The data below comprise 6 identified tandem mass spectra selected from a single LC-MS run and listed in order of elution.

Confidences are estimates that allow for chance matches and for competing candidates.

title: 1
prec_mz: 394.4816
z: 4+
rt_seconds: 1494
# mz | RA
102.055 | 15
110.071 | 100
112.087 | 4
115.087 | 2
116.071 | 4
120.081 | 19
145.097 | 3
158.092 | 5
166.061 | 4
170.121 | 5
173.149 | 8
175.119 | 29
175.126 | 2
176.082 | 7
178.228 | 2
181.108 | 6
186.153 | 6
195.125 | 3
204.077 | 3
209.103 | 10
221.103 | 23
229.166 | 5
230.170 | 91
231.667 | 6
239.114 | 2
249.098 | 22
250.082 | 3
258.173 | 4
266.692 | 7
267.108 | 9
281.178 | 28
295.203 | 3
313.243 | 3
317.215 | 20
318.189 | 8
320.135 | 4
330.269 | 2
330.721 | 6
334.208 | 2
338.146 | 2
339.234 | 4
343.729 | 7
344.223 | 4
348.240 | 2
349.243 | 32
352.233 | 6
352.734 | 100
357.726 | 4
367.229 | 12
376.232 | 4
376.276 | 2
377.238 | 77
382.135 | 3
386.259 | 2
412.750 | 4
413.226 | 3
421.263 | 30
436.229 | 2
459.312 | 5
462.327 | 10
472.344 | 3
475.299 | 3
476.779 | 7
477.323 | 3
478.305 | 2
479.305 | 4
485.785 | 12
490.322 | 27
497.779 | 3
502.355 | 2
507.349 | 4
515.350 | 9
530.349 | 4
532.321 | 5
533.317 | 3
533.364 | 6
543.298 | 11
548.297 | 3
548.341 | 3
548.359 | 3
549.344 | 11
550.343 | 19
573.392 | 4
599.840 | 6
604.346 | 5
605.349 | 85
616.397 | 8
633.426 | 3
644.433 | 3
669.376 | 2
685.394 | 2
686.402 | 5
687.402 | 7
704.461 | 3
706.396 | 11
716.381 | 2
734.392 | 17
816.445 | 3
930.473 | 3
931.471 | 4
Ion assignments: 175.119 (y1 +R) | 266.692 (y2^2 +K[TMT6plex]) | 633.426 (y3 +T) | 317.215 (y3^2) | 704.461 (y4 +A) | 352.734 (y4^2) | 421.263 (y5^2 +H) | 281.178 (y5^3) | 485.785 (y6^2 +E) | 543.298 (y7^2 +D) | 599.840 (y8^2 +I) | 377.238 (b1 +[TMT6plex]-F) | 490.322 (b2 +I) | 605.349 (b3 +D) | 734.392 (b4 +E) | 436.229 (b5^2 +H) | 158.092 (y1-NH3) | 515.350 (y2-NH3) | 616.397 (y3-NH3) | 343.729 (y4-H2O^2) | 344.223 (y4-NH3^2) | 412.750 (y5-NH3^2) | 476.779 (y6-H2O^2) | 716.381 (b4-H2O) | 349.243 (a1) | 462.327 (a2) | 706.396 (a4) | 181.108 (int. HA-CO) | 209.103 (int. HA) | 239.114 (int. EH-CO) | 249.098 (int. EH-H2O) | 267.108 (int. EH) | 320.135 (int. EHA-H2O) | 338.146 (int. EHA) | 382.135 (int. DEH) | 459.312 (int. TK[TMT6plex]) | 530.349 (int. ATK[TMT6plex]) | 102.055 (imm. E) | 110.071 (imm. H) | 112.087 (imm. R-NH3) | 120.081 (imm. F) | 230.170 (whole tag)
Top hit: [TMT6plex]-FIDEHATK[TMT6plex]R, 99%

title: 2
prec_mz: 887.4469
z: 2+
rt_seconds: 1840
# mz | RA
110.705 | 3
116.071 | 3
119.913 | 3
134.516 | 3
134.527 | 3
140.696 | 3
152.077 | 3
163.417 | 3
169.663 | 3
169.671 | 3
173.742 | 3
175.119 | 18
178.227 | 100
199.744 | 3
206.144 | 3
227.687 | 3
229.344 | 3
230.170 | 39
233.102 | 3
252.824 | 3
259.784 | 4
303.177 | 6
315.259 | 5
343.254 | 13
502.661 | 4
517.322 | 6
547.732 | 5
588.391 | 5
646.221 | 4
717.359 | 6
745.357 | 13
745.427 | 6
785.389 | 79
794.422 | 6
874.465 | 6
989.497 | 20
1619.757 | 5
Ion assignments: 175.119 (y1 +R) | 785.389 (y7) | 343.254 (b1 +[TMT6plex]-L) | 517.322 (b3 +SS) | 745.427 (b5 +VE) | 874.465 (b6 +E) | 989.497 (b7 +D) | 315.259 (a1) | 230.170 (whole tag)
Top hit: [TMT6plex]-LSSVEEDPGVNQDR, 90%

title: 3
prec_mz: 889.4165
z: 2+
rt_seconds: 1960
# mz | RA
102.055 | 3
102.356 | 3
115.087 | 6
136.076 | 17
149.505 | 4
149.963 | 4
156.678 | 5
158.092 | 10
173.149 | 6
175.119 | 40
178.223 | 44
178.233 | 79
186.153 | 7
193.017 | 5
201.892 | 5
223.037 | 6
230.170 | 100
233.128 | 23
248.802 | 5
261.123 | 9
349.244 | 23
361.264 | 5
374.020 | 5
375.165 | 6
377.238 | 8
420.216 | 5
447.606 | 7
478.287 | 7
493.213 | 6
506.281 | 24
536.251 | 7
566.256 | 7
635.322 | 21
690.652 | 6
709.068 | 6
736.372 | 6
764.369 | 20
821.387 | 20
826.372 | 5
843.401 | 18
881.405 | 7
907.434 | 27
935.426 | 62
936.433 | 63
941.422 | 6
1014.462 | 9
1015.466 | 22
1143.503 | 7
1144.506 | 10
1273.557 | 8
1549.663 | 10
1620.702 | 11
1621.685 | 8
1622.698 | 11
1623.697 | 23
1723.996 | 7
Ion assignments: 175.119 (y1 +R) | 420.216 (y4 +SSA) | 843.401 (y7 +PYY) | 1014.462 (y9 +GN) | 1143.503 (y10 +E) | 377.238 (b1 +[TMT6plex]-F) | 506.281 (b2 +E) | 635.322 (b3 +E) | 764.369 (b4 +E) | 821.387 (b5 +G) | 935.426 (b6 +N) | 158.092 (y1-NH3) | 566.256 (y5-NH3) | 826.372 (y7-NH3) | 1015.466 (b7-NH3) | 349.244 (a1) | 478.287 (a2) | 736.372 (a4) | 907.434 (a6) | 375.165 (int. NPY) | 102.055 (imm. E) | 136.076 (imm. Y) | 230.170 (whole tag) | 936.433 (b6 13C)
Top hit: [TMT6plex]-FEEEGNPYYSSAR, 99%

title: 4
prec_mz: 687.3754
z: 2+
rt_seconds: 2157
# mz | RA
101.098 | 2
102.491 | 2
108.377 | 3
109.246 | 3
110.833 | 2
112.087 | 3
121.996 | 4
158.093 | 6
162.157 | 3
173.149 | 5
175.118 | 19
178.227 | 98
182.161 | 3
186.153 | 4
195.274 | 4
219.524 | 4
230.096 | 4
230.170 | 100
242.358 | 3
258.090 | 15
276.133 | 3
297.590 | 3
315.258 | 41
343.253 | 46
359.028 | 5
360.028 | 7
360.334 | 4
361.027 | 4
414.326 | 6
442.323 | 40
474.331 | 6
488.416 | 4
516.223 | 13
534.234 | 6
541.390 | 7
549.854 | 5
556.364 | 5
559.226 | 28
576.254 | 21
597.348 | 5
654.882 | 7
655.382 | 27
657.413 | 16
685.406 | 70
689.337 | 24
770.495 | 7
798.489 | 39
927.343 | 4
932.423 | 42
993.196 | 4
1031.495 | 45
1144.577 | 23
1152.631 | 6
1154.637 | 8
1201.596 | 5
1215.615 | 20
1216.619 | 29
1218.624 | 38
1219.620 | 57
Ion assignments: 175.118 (y1 +R) | 576.254 (y5) | 689.337 (y6 +I) | 932.423 (y9 +GGE) | 1031.495 (y10 +V) | 343.253 (b1 +[TMT6plex]-L) | 442.323 (b2 +V) | 556.364 (b4 +GG) | 685.406 (b5 +E) | 798.489 (b6 +I) | 158.093 (y1-NH3) | 559.226 (y5-NH3) | 315.258 (a1) | 414.326 (a2) | 657.413 (a5) | 770.495 (a6) | 230.096 (int. PC[Carbamidomethyl]-CO) | 258.090 (int. PC[Carbamidomethyl]) | 112.087 (imm. R-NH3) | 230.170 (whole tag)
Top hit: [TMT6plex]-LVGGEIPC[Carbamidomethyl]SGR, 99%

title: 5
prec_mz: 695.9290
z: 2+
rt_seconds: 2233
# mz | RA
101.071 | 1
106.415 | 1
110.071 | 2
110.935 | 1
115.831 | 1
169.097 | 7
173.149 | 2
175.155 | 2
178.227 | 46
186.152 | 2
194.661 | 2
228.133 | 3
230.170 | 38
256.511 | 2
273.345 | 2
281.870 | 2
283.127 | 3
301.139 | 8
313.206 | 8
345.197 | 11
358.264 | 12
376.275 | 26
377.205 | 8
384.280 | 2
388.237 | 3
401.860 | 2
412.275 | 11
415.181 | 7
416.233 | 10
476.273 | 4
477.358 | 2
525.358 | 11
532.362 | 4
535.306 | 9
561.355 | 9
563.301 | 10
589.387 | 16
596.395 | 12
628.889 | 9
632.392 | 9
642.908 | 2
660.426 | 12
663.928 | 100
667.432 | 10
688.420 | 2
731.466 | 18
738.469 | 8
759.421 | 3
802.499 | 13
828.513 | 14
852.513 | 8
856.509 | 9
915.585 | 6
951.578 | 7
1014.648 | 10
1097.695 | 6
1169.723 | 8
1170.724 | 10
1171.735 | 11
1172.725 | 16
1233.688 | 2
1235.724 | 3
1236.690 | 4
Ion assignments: 376.275 (y1 +K[TMT6plex]) | 532.362 (y3 +GV) | 589.387 (y4 +G) | 660.426 (y5 +A) | 731.466 (y6 +A) | 802.499 (y7 +A) | 915.585 (y8 +L) | 1014.648 (y9 +V) | 377.205 (b1 +[TMT6plex]-M[Oxidation]) | 476.273 (b2 +V) | 358.264 (y1-H2O) | 412.275 (b2-CH4SO) | 525.358 (b3-CH4SO) | 596.395 (b4-CH4SO) | 667.432 (b5-CH4SO) | 738.469 (b6-CH4SO) | 852.513 (b8-CH4SO) | 951.578 (b9-CH4SO) | 561.355 (a3) | 663.928 (precursor-CH4SO^2) | 230.170 (whole tag)
Top hit: [TMT6plex]-M[Oxidation]VLAAAGGVK[TMT6plex], 99%
Probably co-isolated: [TMT6plex]-DAFPVAGQK[TMT6plex] (2+), giving 416.233 (b2) | 563.301 (b3) | 632.392 (y4) | 759.421 (b5) | 828.513 (y6)

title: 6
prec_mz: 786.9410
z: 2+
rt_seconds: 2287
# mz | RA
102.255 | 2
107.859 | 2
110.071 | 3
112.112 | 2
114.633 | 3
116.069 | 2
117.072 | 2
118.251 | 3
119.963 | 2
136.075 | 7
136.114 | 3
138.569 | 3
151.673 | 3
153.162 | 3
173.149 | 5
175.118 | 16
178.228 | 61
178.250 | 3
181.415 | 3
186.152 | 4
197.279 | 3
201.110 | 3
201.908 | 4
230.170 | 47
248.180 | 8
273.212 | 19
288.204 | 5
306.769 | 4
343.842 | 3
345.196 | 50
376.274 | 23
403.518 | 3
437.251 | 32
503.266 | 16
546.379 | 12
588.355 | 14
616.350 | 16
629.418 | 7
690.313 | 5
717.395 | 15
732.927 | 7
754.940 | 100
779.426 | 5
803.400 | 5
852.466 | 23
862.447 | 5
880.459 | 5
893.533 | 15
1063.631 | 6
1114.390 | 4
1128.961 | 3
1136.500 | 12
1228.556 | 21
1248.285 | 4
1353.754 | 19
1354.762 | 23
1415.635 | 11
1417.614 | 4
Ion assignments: 376.274 (y1 +K[TMT6plex]) | 546.379 (y3 +GI) | 345.196 (b1 +[TMT6plex]-D) | 503.266 (b3 +TG) | 616.350 (b4 +I) | 717.395 (b5 +T) | 880.459 (b6 +Y) | 629.418 (y4-CH4SO) | 1063.631 (y8-CH4SO) | 862.447 (b6-H2O) | 588.355 (a4) | 852.466 (a6) | 754.940 (precursor-CH4SO^2) | 136.075 (imm. Y) | 230.170 (whole tag)
Top hit: [TMT6plex]-DTGITYM[Oxidation]GIK[TMT6plex], 99%

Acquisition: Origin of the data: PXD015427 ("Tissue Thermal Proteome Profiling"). Biological source: Rattus norvegicus. Protease for the digest: trypsin. Instrument: Q Exactive, HCD.